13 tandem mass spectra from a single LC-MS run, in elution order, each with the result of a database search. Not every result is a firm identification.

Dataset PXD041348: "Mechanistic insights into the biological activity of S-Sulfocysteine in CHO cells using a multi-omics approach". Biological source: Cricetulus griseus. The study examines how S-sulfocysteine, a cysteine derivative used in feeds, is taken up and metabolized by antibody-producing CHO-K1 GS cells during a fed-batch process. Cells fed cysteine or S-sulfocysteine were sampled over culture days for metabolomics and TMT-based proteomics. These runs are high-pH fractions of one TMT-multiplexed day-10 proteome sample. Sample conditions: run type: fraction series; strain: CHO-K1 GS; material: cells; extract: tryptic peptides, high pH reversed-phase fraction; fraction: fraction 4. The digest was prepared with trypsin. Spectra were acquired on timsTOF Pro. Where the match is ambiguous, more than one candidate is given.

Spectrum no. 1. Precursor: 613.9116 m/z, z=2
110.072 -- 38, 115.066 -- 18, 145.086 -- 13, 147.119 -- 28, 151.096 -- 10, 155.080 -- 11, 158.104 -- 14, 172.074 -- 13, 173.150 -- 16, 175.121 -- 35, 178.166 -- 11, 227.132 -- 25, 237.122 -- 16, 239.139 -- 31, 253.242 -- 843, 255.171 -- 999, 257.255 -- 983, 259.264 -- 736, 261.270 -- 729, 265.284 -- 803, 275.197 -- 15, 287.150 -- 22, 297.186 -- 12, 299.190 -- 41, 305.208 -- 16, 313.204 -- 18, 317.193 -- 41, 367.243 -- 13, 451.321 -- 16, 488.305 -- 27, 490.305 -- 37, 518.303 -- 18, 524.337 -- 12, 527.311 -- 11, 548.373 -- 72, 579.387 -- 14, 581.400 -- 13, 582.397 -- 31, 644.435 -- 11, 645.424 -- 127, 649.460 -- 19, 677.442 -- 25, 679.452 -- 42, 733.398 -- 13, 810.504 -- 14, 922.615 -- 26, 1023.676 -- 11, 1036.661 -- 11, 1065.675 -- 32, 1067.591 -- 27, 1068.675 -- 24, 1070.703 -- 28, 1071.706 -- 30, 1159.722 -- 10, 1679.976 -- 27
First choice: (ac)-ISLIIPPK(tmtpro), highly likely, 90%
Bonds covered: 4 of 7
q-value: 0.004
Marked peaks: y1 = 451.32, y2 = 548.37, b5 = 582.40, y3 = 645.42, b6 = 679.45, y7 = 1071.71

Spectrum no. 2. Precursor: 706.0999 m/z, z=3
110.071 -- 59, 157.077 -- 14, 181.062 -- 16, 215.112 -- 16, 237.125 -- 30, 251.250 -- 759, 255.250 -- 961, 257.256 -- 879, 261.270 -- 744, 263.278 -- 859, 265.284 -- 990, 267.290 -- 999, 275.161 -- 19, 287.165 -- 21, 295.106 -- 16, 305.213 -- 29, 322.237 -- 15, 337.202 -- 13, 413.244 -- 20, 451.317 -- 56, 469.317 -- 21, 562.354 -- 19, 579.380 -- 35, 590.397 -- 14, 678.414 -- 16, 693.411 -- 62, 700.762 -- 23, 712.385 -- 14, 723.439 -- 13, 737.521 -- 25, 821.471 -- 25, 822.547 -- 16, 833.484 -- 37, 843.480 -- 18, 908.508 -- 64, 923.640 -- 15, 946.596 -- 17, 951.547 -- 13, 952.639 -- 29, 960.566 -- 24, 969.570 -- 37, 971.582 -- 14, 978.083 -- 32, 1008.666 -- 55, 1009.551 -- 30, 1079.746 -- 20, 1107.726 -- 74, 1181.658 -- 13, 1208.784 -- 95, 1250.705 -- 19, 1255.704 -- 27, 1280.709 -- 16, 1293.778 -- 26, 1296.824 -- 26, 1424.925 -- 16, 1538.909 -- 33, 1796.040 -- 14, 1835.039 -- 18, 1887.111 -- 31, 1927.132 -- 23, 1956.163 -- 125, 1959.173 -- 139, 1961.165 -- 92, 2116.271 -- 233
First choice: (tmtpro)-K(tmtpro)VTAVTSQNQK(tmtpro), highly likely, 90%
Bonds covered: 10 of 10
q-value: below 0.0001
Marked peaks: intact tag = 305.21, y1 = 451.32, b3²⁺ = 469.32, y2-NH3 = 562.35, y2 = 579.38, y3 = 693.41, b1 = 737.52, y4 = 821.47, b10²⁺ = 833.48, y5 = 908.51, b4 = 1008.67, y6 = 1009.55, b5 = 1107.73, b6 = 1208.78, y9 = 1280.71, prec = 2116.27

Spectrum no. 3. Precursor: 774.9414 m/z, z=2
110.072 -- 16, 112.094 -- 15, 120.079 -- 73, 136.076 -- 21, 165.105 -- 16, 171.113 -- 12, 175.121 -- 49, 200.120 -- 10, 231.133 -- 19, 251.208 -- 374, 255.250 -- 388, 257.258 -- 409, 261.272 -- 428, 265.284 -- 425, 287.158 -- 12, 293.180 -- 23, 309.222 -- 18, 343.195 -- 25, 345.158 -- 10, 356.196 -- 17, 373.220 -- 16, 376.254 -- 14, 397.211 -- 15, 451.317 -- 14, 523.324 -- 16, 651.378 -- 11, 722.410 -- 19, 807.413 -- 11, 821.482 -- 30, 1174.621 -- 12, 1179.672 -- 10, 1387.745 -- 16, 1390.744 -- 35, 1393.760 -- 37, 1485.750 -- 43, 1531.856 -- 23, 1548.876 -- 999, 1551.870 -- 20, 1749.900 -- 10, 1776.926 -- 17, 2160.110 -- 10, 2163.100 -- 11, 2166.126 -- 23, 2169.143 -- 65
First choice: (tmtpro)-AFQAVQNLPTR, highly likely, 90%
Bonds covered: 7 of 10
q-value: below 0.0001
Marked peaks: imm(F) = 120.08, y1 = 175.12, y3-NH3 = 356.20, y3 = 373.22, b1 = 376.25, b2 = 523.32, b3 = 651.38, b4 = 722.41, b5 = 821.48, prec = 1548.88

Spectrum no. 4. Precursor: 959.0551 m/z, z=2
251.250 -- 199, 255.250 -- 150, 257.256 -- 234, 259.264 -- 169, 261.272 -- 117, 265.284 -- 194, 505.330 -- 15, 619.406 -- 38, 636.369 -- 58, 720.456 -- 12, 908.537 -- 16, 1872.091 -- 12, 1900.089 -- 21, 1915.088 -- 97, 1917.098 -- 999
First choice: (tmtpro)-TVMPYISTTPAK(tmtpro), highly likely, 90%
Bonds covered: 5 of 11
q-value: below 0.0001
Marked peaks: b2 = 505.33, y3 = 619.41, b3 = 636.37, y4 = 720.46, y6 = 908.54, prec = 1917.10

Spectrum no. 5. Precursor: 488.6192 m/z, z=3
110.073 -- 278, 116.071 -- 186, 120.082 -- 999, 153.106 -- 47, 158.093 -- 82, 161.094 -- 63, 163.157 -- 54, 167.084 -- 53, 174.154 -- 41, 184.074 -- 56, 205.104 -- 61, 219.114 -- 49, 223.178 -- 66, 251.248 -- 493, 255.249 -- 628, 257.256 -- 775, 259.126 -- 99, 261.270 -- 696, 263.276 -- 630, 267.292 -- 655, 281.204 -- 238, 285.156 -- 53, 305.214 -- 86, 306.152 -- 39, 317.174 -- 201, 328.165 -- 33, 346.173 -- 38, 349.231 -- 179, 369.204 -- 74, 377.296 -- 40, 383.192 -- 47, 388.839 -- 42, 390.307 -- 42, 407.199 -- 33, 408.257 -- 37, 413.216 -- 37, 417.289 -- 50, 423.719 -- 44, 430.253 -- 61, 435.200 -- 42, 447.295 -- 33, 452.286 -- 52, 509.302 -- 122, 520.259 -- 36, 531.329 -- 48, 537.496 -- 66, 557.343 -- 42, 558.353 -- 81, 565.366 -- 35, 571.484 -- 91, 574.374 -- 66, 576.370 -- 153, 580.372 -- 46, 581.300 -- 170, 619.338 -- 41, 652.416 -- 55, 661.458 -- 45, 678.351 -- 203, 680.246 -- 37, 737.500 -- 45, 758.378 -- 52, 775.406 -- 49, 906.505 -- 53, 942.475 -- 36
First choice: (tmtpro)-LGTLPPAFSTR, highly likely, 90%
Bonds covered: 4 of 10
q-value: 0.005
Marked peaks: imm(F) = 120.08, y1-NH3 = 158.09, intact tag = 305.21, y3-NH3 = 346.17, a1 = 390.31, internal PPAF = 413.22, b3-H2O = 558.35, b3 = 576.37, y5 = 581.30, y6 = 678.35, y7-NH3 = 758.38, y7 = 775.41

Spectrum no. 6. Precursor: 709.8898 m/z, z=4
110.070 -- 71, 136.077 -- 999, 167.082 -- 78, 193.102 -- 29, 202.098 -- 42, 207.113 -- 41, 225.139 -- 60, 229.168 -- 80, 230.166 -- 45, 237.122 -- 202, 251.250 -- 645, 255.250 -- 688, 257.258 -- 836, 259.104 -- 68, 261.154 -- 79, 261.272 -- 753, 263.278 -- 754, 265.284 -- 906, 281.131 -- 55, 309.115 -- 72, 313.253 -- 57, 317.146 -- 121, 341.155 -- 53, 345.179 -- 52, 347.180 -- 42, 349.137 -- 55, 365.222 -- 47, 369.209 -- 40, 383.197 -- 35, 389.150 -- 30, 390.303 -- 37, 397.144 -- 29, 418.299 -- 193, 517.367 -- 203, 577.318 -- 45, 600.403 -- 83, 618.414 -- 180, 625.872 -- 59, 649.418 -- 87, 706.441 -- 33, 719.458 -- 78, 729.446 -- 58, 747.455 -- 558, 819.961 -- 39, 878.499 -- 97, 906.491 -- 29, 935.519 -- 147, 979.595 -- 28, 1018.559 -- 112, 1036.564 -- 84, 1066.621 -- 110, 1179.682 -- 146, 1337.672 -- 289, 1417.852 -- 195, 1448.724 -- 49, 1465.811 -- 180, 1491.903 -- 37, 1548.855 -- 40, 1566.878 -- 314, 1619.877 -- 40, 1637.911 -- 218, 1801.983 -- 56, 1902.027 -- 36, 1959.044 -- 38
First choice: (tmtpro)-LVTEMGTYATQSALSSSRPTK(tmtpro), almost certain, 99%
Bonds covered: 14 of 20
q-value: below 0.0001
Marked peaks: imm(Y) = 136.08, internal TQS = 317.15, a1 = 390.30, b1 = 418.30, b2 = 517.37, b3-H2O = 600.40, b3 = 618.41, y9²⁺ = 625.87, y3 = 649.42, a4 = 719.46, b4-H2O = 729.45, b4 = 747.46, b5 = 878.50, b6 = 935.52, y6 = 979.60, b7-H2O = 1018.56, b7 = 1036.56, y7 = 1066.62, y11 = 1465.81, y12-H2O = 1548.86, y12 = 1566.88, y13 = 1637.91, y15 = 1902.03, y16 = 1959.04

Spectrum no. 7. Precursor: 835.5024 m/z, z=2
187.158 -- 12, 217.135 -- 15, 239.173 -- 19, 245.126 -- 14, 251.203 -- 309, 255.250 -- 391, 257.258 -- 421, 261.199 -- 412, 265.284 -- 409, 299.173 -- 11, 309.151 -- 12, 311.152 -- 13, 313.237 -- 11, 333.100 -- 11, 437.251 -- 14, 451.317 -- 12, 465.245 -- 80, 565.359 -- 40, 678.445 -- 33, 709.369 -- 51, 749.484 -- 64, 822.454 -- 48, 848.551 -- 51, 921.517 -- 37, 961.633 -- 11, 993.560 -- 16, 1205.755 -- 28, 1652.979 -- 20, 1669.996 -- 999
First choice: (tmtpro)-C(cam)PFIVALNK(tmtpro), highly likely, 90%
Bonds covered: 7 of 8
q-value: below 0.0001
Marked peaks: a1 = 437.25, y1 = 451.32, b1 = 465.25, y2 = 565.36, y3 = 678.45, b3 = 709.37, y4 = 749.48, b4 = 822.45, y5 = 848.55, b5 = 921.52, y6 = 961.63, y8 = 1205.76, prec = 1670.00

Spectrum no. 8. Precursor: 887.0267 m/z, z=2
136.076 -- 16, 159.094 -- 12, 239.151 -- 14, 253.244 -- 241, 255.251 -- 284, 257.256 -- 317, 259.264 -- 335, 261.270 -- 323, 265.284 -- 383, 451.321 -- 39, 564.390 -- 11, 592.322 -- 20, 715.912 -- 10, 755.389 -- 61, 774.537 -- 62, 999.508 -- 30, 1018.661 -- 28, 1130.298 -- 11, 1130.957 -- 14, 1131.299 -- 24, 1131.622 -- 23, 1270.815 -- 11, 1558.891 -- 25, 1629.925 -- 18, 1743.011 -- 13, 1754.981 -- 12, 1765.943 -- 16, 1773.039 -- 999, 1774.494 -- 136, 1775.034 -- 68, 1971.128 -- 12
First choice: (tmtpro)-TGEYPFPLIK(tmtpro), highly likely, 90%
Bonds covered: 4 of 9
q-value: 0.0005
Marked peaks: imm(Y) = 136.08, y1 = 451.32, b3 = 592.32, b4 = 755.39, y4 = 774.54, b6 = 999.51, y6 = 1018.66, prec = 1773.04
Probably mixed in: (tmtpro)-K(tmtpro)YGISLC(cam)QAILDETK(tmtpro)GDYEK(tmtpro)/4 at m/z 887.75, with b8 = 1558.89, b9 = 1629.93, b10 = 1743.01, b12 = 1971.13

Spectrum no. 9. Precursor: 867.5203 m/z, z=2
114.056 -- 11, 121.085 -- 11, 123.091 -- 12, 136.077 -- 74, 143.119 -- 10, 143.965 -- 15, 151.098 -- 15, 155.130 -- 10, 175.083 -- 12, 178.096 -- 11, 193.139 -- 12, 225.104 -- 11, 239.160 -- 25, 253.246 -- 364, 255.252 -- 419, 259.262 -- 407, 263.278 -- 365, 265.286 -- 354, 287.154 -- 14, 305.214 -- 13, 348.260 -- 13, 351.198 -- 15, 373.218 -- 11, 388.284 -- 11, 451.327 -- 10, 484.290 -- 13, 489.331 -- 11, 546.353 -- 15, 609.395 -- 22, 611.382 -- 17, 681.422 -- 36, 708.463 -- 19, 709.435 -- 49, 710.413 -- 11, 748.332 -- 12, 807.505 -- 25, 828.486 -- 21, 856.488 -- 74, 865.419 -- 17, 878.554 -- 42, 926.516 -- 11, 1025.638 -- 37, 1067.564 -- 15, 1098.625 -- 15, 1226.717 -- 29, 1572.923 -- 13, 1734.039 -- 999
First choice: (tmtpro)-ALGYFAVVTGK(tmtpro), highly likely, 90%
Bonds covered: 8 of 10
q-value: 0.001
Marked peaks: imm(Y) = 136.08, intact tag = 305.21, a1 = 348.26, y1 = 451.33, b2 = 489.33, b3 = 546.35, y3 = 609.40, y4 = 708.46, b4 = 709.44, b5 = 856.49, y6 = 878.55, y7 = 1025.64, b9 = 1226.72

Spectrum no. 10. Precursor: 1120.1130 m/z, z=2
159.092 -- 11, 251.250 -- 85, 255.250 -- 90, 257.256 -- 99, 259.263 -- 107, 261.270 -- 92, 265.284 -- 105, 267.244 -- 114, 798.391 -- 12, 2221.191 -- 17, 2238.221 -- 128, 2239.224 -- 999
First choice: (tmtpro)-GGTYDTYIGSGWLIK(tmtpro), about even, 60%
Marked peaks: imm(W) = 159.09, b5 = 798.39, prec = 2239.22

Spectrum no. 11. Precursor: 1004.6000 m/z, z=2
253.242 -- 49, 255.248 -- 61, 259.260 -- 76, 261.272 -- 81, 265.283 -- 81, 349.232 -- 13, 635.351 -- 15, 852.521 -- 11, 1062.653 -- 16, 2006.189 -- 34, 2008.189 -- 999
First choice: (tmtpro)-IGC(cam)PLTPLPPVSIAIR, about even, 60%
Marked peaks: b3 = 635.35, y8 = 852.52, y10 = 1062.65, prec = 2008.19

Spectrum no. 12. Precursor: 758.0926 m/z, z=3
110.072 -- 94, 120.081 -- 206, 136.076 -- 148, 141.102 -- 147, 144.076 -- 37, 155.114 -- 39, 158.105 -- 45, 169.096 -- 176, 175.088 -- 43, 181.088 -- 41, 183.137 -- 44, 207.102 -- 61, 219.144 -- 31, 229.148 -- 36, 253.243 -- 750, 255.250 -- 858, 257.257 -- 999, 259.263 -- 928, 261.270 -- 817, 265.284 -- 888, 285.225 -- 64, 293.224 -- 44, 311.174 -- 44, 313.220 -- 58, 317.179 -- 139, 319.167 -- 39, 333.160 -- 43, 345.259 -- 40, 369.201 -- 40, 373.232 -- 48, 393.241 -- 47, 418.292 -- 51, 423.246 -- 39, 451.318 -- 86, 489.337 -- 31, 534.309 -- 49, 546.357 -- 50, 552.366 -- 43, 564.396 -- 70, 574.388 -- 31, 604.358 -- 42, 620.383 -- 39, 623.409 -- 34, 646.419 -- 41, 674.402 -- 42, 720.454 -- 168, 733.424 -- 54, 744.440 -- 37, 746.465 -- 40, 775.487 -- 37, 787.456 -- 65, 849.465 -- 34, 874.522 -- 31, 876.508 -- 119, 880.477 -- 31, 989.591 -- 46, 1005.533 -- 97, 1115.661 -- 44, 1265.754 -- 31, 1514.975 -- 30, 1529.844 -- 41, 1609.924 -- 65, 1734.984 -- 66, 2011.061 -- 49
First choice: (tmtpro)-LQQAMEMVGFLPATK(tmtpro), highly likely, 90%
Bonds covered: 7 of 14
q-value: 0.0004
Marked peaks: imm(F) = 120.08, b1 = 418.29, y1 = 451.32, b2 = 546.36, y2 = 552.37, y3 = 623.41, a3 = 646.42, y4 = 720.45, b6 = 1005.53

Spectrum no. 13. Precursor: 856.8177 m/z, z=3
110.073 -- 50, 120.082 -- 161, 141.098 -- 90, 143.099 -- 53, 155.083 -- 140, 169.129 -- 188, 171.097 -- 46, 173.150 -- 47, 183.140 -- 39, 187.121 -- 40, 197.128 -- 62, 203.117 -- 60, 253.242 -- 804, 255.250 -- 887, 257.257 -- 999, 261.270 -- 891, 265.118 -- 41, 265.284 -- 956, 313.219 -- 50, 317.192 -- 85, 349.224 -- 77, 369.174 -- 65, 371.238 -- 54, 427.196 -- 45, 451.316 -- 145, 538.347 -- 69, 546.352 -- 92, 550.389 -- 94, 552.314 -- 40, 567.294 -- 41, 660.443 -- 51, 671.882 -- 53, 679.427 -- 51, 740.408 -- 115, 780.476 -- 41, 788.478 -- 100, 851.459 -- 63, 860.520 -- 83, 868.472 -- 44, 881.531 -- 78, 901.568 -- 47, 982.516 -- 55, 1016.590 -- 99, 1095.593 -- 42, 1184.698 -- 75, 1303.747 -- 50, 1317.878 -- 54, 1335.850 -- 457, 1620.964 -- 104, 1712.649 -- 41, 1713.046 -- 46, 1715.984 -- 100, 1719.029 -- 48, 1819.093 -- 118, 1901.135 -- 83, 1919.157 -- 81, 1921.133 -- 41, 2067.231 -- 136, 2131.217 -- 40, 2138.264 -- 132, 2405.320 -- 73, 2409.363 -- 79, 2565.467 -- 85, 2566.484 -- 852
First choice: (tmtpro)-LQLELDSVTGLLNQSDSK(tmtpro), highly likely, 90%
Bonds covered: 11 of 17
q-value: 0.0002
Marked peaks: y1 = 451.32, y2 = 538.35, b2 = 546.35, y4 = 740.41, b4 = 788.48, y5-NH3 = 851.46, y5 = 868.47, b5 = 901.57, y6 = 982.52, b6 = 1016.59, y7 = 1095.59, b8-H2O = 1184.70, b9 = 1303.75
Probably mixed in: (tmtpro)-VETGVLK(tmtpro)PGMVVTFAPVNVTTEVK(tmtpro)/4 at m/z 857.75, with y2 = 550.39, y3 = 679.43, y4 = 780.48, b7 = 1335.85, b10 = 1620.96, b12 = 1819.09